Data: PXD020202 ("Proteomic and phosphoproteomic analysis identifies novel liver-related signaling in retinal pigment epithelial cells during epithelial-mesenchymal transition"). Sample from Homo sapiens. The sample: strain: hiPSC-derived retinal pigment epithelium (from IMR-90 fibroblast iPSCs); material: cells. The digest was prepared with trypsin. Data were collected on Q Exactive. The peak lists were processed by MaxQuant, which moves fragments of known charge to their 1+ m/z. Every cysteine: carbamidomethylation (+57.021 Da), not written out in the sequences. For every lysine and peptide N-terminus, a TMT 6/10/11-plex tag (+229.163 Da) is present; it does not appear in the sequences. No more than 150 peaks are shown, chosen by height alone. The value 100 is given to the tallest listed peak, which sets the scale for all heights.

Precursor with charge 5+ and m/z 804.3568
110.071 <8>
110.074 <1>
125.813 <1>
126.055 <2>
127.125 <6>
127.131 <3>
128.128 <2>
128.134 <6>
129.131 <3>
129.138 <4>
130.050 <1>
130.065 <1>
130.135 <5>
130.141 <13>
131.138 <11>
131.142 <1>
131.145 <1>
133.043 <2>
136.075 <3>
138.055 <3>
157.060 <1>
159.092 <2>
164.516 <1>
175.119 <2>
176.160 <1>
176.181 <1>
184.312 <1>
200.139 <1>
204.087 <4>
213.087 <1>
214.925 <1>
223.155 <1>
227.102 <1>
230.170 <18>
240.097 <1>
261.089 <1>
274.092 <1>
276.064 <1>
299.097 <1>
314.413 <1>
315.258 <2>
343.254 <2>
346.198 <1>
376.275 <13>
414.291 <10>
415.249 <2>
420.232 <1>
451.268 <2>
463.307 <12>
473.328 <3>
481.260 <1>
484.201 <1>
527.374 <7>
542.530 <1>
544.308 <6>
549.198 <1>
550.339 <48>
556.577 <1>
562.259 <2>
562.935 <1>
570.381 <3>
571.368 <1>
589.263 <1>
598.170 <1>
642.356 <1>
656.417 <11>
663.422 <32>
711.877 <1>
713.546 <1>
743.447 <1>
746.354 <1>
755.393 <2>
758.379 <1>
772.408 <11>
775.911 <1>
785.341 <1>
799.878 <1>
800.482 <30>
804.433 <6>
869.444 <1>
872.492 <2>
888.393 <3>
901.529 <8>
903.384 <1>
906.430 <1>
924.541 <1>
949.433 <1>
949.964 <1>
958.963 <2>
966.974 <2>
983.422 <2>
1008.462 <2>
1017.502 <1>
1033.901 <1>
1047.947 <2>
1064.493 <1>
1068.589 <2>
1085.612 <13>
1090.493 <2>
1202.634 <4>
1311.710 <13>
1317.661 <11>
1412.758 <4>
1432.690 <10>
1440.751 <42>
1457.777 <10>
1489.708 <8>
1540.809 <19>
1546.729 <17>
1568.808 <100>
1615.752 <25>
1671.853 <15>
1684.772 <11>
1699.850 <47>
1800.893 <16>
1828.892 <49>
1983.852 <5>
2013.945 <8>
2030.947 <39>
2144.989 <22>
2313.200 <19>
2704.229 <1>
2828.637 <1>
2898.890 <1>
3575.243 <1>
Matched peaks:
- 376.275: y1 +K
- 463.307: y2 +S
- 550.339: y3 +S
- 663.422: y4 +L
- 800.482: y5 +H
- 901.529: y6 +T
- 451.268: y6++
- 544.308: y7++ +W
- 1202.634: y8 +D
- 1317.661: y9 +D
- 1432.690: y10 +D
- 1489.708: y11 +G
- 1546.729: y12 +G
- 343.254: b1 +I
- 414.291: b2 +A
- 527.374: b3 +L
- 656.417: b4 +E
- 743.447: b5 +S
- 872.492: b6 +E
- 1085.612: b8 +GR
- 1311.710: b10 +PE
- 1440.751: b11 +E
- 1568.808: b12 +Q
- 1699.850: b13 +M
- 1828.892: b14 +E
- 2030.947: b16 +SD
- 2144.989: b17 +N
- 223.155: y2-H2O++
- 1615.752: y13-H3PO4
- 888.393: y14-H3PO4++
- 1068.589: b8-NH3
- 711.877: b11-H2O++
- 906.430: b14-NH3++
- 1064.493: b17-NH3++
- 315.258: a1
- 1412.758: a11
- 1540.809: a12
- 1671.853: a13
- 1800.893: a14
- 227.102: int(PE)
- 261.089: int(ME)
- 484.201: int(PEEQ)
- 110.071: Imm-H
- 133.043: Imm-C(cam)
- 159.092: Imm-W
- 230.170: tag ion
- 127.125: reporter
- 127.131: reporter
- 128.128: reporter
- 128.134: reporter
- 129.131: reporter
- 129.138: reporter
- 130.135: reporter
- 130.141: reporter
- 131.138: reporter
- 131.142: reporter
- 131.145: reporter
Ranked matches:
1. IALESEGRPEEQMESDNCS(+79.97)GGDDDWTHLSSK (98%)
Molecular formula: C156[13C]8H256N43[15N]2O66PS2
Monoisotopic mass: 4016.7447 Da
Precursor mass error: +0.7 ppm
Explained intensity: 83%
Backbone bonds with an ion: 26 of 30
Taxon: Homo sapiens
Order not shown by the fragments: G7-R8, P9-E10, S15-D16, C18-S19